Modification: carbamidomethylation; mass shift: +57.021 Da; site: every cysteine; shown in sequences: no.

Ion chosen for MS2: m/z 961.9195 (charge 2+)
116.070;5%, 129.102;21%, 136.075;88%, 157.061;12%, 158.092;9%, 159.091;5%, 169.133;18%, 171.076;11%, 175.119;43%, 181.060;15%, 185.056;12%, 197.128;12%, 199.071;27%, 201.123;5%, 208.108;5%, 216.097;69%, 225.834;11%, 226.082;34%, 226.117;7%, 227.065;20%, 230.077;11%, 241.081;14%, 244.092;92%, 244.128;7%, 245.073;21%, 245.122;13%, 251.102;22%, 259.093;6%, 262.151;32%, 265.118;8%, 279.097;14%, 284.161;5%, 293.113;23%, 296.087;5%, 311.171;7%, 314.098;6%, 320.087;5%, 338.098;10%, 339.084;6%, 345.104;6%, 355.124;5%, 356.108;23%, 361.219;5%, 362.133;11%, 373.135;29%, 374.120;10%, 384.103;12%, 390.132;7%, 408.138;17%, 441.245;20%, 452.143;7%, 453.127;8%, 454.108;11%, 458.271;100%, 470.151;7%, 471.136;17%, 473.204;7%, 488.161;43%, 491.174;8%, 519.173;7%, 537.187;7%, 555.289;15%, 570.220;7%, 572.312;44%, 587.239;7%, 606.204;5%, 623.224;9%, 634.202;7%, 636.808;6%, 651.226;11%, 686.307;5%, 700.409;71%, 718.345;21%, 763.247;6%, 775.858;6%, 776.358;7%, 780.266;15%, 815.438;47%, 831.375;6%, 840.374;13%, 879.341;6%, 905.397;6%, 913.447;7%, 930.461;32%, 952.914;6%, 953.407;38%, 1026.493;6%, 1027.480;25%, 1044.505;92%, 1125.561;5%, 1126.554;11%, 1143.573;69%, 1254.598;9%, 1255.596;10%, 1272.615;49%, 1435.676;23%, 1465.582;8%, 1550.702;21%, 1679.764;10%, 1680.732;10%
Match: NEEDYEVNDDKNPVSR
Conf.: very high, 99%
Formula: C78H119N23O34
Monoisotopic mass: 1921.8290 Da
Precursor mass error: -2.4 ppm
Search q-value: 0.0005
Fragment ions:
| m/z | ion |
|---|---|
| 175.119 | y1 |
| 262.151 | y2 |
| 361.219 | y3 |
| 458.271 | y4 |
| 572.312 | y5 |
| 700.409 | y6 |
| 815.438 | y7 |
| 930.461 | y8 |
| 1044.505 | y9 |
| 1143.573 | y10 |
| 1272.615 | y11 |
| 636.808 | y11(2+) |
| 1435.676 | y12 |
| 718.345 | y12(2+) |
| 1550.702 | y13 |
| 775.858 | y13(2+) |
| 1679.764 | y14 |
| 840.374 | y14(2+) |
| 244.092 | b2 |
| 373.135 | b3 |
| 488.161 | b4 |
| 651.226 | b5 |
| 780.266 | b6 |
| 879.341 | b7 |
| 1465.582 | b12 |
| 158.092 | y1-NH3 |
| 245.122 | y2-NH3 |
| 441.245 | y4-NH3 |
| 555.289 | y5-NH3 |
| 1026.493 | y9-H2O |
| 1027.480 | y9-NH3 |
| 1125.561 | y10-H2O |
| 1126.554 | y10-NH3 |
| 1254.598 | y11-H2O |
| 1255.596 | y11-NH3 |
| 831.375 | y14-H2O(2+) |
| 226.082 | b2-H2O |
| 227.065 | b2-NH3 |
| 355.124 | b3-H2O |
| 356.108 | b3-NH3 |
| 470.151 | b4-H2O |
| 471.136 | b4-NH3 |
| 634.202 | b5-NH3 |
| 763.247 | b6-NH3 |
| 216.097 | a2 |
| 952.914 | parent-H2O(2+) |
| 953.407 | parent-NH3(2+) |
| 169.133 | int. PV-CO |
| 197.128 | int. PV |
| 230.077 | int. ND |
| 241.081 | int. EE-H2O |
| 244.128 | int. DK |
| 251.102 | int. DY-CO |
| 259.093 | int. EE |
| 265.118 | int. YE-CO |
| 279.097 | int. DY |
| 284.161 | int. PVS |
| 293.113 | int. YE |
| 311.171 | int. NPV |
| 345.104 | int. NDD |
| 374.120 | int. EED |
| 408.138 | int. EDY |
| 136.075 | immonium Y |
| 776.358 | y13(2+) 13C |

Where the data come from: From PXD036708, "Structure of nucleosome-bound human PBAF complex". Source species: Homo sapiens. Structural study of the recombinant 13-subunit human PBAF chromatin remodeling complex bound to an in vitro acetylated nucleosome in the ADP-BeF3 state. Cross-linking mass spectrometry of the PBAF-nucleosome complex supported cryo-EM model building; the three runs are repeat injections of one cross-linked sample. The sample: strain: Expi293F; material: purified recombinant PBAF complex bound to acetylated nucleosome; treatment: DSS cross-linking with ADP-BeF3. Protein cleavage by trypsin. The instrument in this experiment was Q Exactive; ions were fragmented by HCD.